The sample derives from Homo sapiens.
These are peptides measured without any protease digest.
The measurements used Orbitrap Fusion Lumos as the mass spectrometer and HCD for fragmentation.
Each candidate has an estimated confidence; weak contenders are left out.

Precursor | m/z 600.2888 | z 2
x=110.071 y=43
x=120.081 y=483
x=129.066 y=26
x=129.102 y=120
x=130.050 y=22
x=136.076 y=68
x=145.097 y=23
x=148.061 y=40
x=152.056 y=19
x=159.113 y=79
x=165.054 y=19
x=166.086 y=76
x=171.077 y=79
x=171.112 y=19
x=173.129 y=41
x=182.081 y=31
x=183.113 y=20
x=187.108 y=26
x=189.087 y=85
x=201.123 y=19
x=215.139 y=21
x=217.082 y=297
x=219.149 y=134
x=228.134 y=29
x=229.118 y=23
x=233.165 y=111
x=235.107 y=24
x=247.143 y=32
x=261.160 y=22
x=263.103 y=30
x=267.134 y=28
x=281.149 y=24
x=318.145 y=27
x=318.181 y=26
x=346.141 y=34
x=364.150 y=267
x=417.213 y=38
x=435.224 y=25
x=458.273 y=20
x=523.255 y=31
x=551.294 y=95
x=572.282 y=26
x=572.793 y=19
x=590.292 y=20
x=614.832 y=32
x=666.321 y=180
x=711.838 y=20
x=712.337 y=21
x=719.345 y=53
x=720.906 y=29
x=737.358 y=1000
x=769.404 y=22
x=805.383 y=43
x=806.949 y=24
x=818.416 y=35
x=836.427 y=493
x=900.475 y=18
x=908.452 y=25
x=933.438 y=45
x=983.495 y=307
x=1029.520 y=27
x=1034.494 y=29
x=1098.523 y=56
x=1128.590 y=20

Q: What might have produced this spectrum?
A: TDFVADRAGTF (confident, 99%)

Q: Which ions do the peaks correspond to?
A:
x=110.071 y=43 unknown
x=120.081 y=483 immonium F
x=129.066 y=26 int(AG)
x=129.102 y=120 unknown
x=130.050 y=22 unknown
x=136.076 y=68 unknown
x=145.097 y=23 unknown
x=148.061 y=40 unknown
x=152.056 y=19 unknown
x=159.113 y=79 unknown
x=165.054 y=19 unknown
x=166.086 y=76 y_1
x=171.077 y=79 unknown
x=171.112 y=19 int(VA)
x=173.129 y=41 unknown
x=182.081 y=31 unknown
x=183.113 y=20 unknown
x=187.108 y=26 unknown
x=189.087 y=85 a_2
x=201.123 y=19 unknown
x=215.139 y=21 unknown
x=217.082 y=297 b_2
x=219.149 y=134 int(FV-CO)
x=228.134 y=29 unknown
x=229.118 y=23 unknown
x=233.165 y=111 unknown
x=235.107 y=24 int(DF-CO)
x=247.143 y=32 int(FV)
x=261.160 y=22 unknown
x=263.103 y=30 int(DF)
x=267.134 y=28 y_2
x=281.149 y=24 unknown
x=318.145 y=27 unknown
x=318.181 y=26 int(FVA)
x=346.141 y=34 b_3-H2O
x=364.150 y=267 b_3
x=417.213 y=38 unknown
x=435.224 y=25 unknown
x=458.273 y=20 unknown
x=523.255 y=31 unknown
x=551.294 y=95 y_5
x=572.282 y=26 unknown
x=572.793 y=19 unknown
x=590.292 y=20 unknown
x=614.832 y=32 unknown
x=666.321 y=180 y_6
x=711.838 y=20 unknown
x=712.337 y=21 unknown
x=719.345 y=53 y_7-H2O
x=720.906 y=29 unknown
x=737.358 y=1000 y_7
x=769.404 y=22 unknown
x=805.383 y=43 b_7
x=806.949 y=24 unknown
x=818.416 y=35 y_8-H2O
x=836.427 y=493 y_8
x=900.475 y=18 unknown
x=908.452 y=25 unknown
x=933.438 y=45 b_9
x=983.495 y=307 y_9
x=1029.520 y=27 unknown
x=1034.494 y=29 b_10
x=1098.523 y=56 y_10
x=1128.590 y=20 unknown

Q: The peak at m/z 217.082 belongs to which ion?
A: Peak at m/z 217.082, assigned b_2: the first 2 residues (TD), charge 1+.

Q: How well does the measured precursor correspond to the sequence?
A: A theoretical m/z of 600.2882 puts the error at +1.0 ppm.